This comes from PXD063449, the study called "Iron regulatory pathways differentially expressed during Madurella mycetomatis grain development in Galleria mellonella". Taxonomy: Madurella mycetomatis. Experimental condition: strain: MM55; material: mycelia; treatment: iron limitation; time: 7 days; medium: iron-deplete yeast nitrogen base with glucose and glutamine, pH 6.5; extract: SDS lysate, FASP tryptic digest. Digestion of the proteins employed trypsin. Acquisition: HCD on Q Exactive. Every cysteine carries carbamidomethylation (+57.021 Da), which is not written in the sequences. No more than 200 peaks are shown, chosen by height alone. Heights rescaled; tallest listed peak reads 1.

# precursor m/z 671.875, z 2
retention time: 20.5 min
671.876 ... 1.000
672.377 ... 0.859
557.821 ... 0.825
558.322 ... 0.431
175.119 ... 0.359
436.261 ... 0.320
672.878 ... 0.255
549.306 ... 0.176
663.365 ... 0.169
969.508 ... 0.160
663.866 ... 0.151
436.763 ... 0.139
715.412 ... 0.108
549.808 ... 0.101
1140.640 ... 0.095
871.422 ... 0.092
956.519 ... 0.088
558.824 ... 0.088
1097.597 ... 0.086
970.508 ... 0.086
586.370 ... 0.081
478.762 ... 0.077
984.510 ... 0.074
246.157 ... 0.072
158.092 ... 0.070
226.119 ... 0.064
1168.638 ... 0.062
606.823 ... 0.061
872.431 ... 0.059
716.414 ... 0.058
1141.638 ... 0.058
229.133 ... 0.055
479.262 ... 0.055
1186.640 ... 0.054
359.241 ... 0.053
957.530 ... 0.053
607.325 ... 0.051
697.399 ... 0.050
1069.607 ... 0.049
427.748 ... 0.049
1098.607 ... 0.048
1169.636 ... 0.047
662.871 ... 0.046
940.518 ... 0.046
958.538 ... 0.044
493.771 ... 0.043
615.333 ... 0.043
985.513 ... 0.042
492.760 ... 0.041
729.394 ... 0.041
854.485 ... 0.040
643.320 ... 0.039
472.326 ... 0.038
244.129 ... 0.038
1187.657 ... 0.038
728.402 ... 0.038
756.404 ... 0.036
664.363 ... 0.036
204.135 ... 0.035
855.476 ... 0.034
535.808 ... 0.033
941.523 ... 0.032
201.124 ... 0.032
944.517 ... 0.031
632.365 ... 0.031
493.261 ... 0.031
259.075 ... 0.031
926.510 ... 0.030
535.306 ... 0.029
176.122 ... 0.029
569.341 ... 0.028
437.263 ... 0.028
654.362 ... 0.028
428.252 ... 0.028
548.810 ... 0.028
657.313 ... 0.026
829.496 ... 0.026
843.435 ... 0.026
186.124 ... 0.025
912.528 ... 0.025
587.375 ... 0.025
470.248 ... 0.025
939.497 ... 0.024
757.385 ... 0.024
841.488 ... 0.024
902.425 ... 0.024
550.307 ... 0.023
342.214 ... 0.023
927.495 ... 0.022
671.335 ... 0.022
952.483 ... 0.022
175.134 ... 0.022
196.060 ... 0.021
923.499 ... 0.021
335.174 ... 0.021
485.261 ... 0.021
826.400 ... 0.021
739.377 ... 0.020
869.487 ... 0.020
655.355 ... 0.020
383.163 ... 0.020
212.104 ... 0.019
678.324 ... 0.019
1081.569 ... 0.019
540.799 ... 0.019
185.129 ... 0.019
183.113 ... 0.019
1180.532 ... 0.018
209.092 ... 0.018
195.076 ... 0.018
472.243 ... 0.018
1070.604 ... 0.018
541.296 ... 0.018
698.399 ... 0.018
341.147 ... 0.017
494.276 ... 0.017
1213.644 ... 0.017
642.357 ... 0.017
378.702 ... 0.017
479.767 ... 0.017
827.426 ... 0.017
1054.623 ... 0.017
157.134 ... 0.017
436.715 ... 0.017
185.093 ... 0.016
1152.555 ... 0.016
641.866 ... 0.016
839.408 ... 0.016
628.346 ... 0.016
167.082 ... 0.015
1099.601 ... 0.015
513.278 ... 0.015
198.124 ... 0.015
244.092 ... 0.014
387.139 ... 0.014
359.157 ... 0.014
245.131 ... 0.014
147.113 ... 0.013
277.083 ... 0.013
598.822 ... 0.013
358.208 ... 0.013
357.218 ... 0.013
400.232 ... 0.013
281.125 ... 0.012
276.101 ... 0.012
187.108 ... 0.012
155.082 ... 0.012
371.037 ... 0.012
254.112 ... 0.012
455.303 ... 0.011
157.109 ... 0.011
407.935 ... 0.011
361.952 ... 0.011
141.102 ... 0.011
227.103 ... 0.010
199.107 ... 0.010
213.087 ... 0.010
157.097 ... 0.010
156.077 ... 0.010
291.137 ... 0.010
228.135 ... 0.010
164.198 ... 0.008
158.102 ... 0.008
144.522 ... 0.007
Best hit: LDKDRENILAR
Estimated confidence: 99%
Mods: none
Molecular formula: C56H99N19O19
Matched intensity: 81%
Taxon: Madurella mycetomatis
Peak assignments: 157.109 (y1-H2O) | 157.134 (internal-LA-CO) | 158.092 (y1-NH3) | 175.119 (y1) | 176.122 (y1+i) | 185.129 (internal-LA) | 201.124 (a2) | 228.135 (internal-NI) | 229.133 (y2-NH3) | 244.092 (internal-EN) | 244.129 (internal-DK) | 245.131 (internal-DK+i) | 246.157 (y2) | 342.214 (y3-NH3) | 357.218 (b3) | 358.208 (y6(2+)) | 359.157 (internal-DKD) | 359.241 (y3) | 400.232 (internal-KDR) | 427.748 (y7-NH3(2+)) | 428.252 (y7-NH3(2+)+i) | 436.261 (y7(2+)) | 436.763 (y7(2+)+i) | 437.263 (y7(2+)+2i) | 455.303 (y4-NH3) | 472.243 (b4) | 472.326 (y4) | 485.261 (y8-NH3(2+)) | 492.760 (b8(2+)) | 493.261 (b8(2+)+i) | 493.771 (y8(2+)) | 494.276 (y8(2+)+i) | 513.278 (internal-RENI) | 548.810 (y9-H2O(2+)) | 549.306 (b9(2+)) | 549.808 (b9(2+)+i) | 550.307 (b9(2+)+2i) | 557.821 (y9(2+)) | 558.322 (y9(2+)+i) | 558.824 (y9(2+)+2i) | 569.341 (y5-NH3) | 586.370 (y5) | 587.375 (y5+i) | 606.823 (y10-NH3(2+)) | 607.325 (y10-NH3(2+)+i) | 615.333 (y10(2+)) | 628.346 (b5) | 662.871 (prec-H2O(2+)) | 663.365 (prec-NH3(2+)) | 663.866 (prec-NH3(2+)+i) | 664.363 (prec-NH3(2+)+2i) | 671.876 (prec(2+)) | 672.377 (prec(2+)+i) | 672.878 (prec(2+)+2i) | 697.399 (y6-H2O) | 698.399 (y6-H2O+i) | 715.412 (y6) | 716.414 (y6+i) | 729.394 (a6) | 739.377 (b6-H2O) | 757.385 (b6) | 843.435 (a7) | 854.485 (y7-NH3) | 871.422 (b7) | 872.431 (b7+i) | 956.519 (a8) | 957.530 (a8+i) | 958.538 (a8+2i) | 969.508 (y8-NH3) | 970.508 (y8-NH3+i) | 984.510 (b8) | 985.513 (b8+i) | 1069.607 (a9) | 1070.604 (a9+i) | 1097.597 (b9) | 1098.607 (b9+i) | 1099.601 (b9+2i) | 1140.640 (a10) | 1141.638 (a10+i) | 1168.638 (b10) | 1169.636 (b10+i)